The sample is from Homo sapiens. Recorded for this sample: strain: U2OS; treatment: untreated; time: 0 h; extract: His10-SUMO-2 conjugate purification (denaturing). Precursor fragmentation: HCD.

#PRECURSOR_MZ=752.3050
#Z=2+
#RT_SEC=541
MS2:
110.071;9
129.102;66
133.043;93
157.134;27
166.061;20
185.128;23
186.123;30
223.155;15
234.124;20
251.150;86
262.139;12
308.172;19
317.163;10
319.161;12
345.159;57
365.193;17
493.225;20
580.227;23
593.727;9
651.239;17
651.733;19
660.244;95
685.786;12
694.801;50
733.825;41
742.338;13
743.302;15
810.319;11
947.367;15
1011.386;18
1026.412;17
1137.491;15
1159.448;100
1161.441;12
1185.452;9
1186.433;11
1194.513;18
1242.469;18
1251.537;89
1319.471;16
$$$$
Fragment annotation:
mz,ion
262.139,y2 +KD
319.161,y3 +G
493.225,y5 +SS
810.319,y8 +DSD
947.367,y9 +H
1159.448,y11 +PD
580.227,y11(2+)
1319.471,y12 +C[+57.0215]
660.244,y12(2+)
185.128,b2 +AL
345.159,b3 +C[+57.0215]
1011.386,b9
1185.452,b11 +SS
1242.469,b12 +G
685.786,b13(2+) +K
651.239,y12-18(2+)
651.733,y12-17(2+)
157.134,a2
317.163,a3
743.302,p-18(2+)
186.123,internal-GK
110.071,immonium H
133.043,immonium C(cam)
Best hit: ALC[+57.0215]PDHDSDSSGKD
Confidence: 0.99
PTMs: carbamidomethylation on C3
Theoretical neutral mass: 1502.5944 Da
Precursor error: +0.7 ppm
Share of listed intensity explained: 56%
Bonds covered: 8 of 13
Observed mass: 1502.595 Da
Order not shown by the fragments: A1-L2, P4-D5, D7-D9